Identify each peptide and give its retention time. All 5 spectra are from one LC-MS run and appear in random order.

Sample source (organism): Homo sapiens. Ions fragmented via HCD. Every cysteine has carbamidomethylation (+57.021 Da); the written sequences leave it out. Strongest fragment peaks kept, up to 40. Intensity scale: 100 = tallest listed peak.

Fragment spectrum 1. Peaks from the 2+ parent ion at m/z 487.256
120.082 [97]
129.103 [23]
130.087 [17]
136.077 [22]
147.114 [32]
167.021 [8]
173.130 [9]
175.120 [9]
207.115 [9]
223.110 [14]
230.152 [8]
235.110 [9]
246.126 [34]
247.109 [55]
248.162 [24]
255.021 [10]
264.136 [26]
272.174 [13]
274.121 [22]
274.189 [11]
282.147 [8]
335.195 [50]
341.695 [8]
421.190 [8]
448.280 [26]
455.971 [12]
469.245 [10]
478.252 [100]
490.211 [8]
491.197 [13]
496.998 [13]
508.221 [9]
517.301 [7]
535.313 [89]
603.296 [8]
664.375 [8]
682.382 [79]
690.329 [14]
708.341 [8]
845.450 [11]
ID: QYFSLSTK - 0.99
Labelled peaks:
immonium F	120.082
y1-H2O	129.103
y1-NH3	130.087
immonium Y	136.077
y1	147.114
int(FS-CO)	207.115
y2-H2O	230.152
int(FS)	235.110
y2	248.162
a2	264.136
b2-H2O	274.121
y3	335.195
y6++	341.695
b3-H2O	421.190
y4	448.280
p-H2O++	478.252
b4-H2O	508.221
y5-H2O	517.301
y5	535.313
y6-H2O	664.375
y6	682.382
b6-H2O	708.341
y7	845.450
Retention time: 38.5 min

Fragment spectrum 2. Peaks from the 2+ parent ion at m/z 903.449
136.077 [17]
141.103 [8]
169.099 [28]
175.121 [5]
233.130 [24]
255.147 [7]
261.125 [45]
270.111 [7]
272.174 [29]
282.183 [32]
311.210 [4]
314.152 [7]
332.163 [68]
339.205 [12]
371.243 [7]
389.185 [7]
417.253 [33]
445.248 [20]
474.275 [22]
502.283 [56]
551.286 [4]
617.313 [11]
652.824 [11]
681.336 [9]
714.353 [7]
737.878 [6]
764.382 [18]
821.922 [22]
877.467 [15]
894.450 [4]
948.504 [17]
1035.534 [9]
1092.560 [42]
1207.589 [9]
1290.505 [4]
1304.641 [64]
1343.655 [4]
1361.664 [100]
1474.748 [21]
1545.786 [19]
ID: YPALGPDGSALFDMVPR - 0.90
Labelled peaks:
immonium Y	136.077
int(PA-CO)	141.103
int(PA)	169.099
y1	175.121
a2	233.130
y2-NH3	255.147
b2	261.125
int(GPD)	270.111
y2	272.174
int(PAL)	282.183
b3-H2O	314.152
b3	332.163
int(PALG)	339.205
y3	371.243
a4	417.253
b4	445.248
y4	502.283
int(PALGPD)	551.286
y5	617.313
y12++	652.824
y13++	681.336
b7	714.353
y14++	737.878
y6	764.382
y16++	821.922
y7	877.467
p-H2O++	894.450
y8	948.504
y9	1035.534
y10	1092.560
y11	1207.589
y13-H2O	1343.655
y13	1361.664
y14	1474.748
y15	1545.786
Retention time: 59.8 min

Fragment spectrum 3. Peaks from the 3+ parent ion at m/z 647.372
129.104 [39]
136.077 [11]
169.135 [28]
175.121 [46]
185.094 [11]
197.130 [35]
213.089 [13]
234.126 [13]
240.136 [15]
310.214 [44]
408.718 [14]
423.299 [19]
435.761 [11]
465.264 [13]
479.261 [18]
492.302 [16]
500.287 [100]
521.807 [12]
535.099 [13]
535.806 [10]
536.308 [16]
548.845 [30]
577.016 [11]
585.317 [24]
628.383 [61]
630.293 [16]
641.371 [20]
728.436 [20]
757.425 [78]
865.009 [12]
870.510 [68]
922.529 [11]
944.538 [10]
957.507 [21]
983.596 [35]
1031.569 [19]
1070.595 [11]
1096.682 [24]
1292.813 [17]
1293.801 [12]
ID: PDGSKYPVLLLEKPLDR - 0.99
Labelled peaks:
immonium Y	136.077
int(PV-CO)	169.135
y1	175.121
a2	185.094
int(PV)	197.130
b2	213.089
int(PVL)	310.214
int(PVLL)	423.299
y7++	435.761
b9++	479.261
y8++	492.302
y4	500.287
b10++	535.806
y9++	548.845
y5	628.383
b6-H2O	630.293
p-H2O+++	641.371
y12++	728.436
y6	757.425
y7	870.510
b9	957.507
y8	983.596
b10	1070.595
y9	1096.682
y11	1292.813
Retention time: 49.2 min

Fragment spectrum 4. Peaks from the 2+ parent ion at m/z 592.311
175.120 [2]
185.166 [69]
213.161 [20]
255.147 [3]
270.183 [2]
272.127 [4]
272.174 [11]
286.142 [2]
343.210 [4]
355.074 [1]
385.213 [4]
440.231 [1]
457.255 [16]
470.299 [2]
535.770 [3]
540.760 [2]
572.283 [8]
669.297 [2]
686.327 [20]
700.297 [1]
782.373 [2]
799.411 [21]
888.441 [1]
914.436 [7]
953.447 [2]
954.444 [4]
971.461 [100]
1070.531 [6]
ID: LVGDLNDNAPR - 0.99
Labelled peaks:
y1	175.120
a2	185.166
b2	213.161
y2-NH3	255.147
b3	270.183
int(VGD)	272.127
y2	272.174
int(GDL)	286.142
y3	343.210
b4	385.213
y4-NH3	440.231
y4	457.255
y10++	535.770
y5	572.283
y6-NH3	669.297
y6	686.327
y7	799.411
y8	914.436
y9-H2O	953.447
y9-NH3	954.444
y9	971.461
y10	1070.531
Retention time: 36.3 min

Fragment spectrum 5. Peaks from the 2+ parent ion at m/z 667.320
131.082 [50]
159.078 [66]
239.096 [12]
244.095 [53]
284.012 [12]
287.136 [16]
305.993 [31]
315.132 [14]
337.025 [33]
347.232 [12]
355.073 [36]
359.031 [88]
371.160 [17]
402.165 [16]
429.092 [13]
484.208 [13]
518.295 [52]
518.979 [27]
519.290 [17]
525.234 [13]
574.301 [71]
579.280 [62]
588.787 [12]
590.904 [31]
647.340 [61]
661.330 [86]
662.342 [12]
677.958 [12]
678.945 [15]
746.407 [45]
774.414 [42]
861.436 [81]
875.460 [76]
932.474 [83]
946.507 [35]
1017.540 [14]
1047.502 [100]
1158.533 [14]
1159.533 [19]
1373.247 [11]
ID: SAQDADVEGNSLK - 0.99
Labelled peaks:
a2	131.082
b2	159.078
int(QD)	244.095
b3	287.136
int(AQD)	315.132
y3	347.232
b4	402.165
y5	518.295
y11-H2O++	579.280
y6	647.340
y7	746.407
y8	861.436
y9	932.474
y10	1047.502
y11-NH3	1158.533
y11-NH3 M+1	1159.533
Retention time: 25.8 min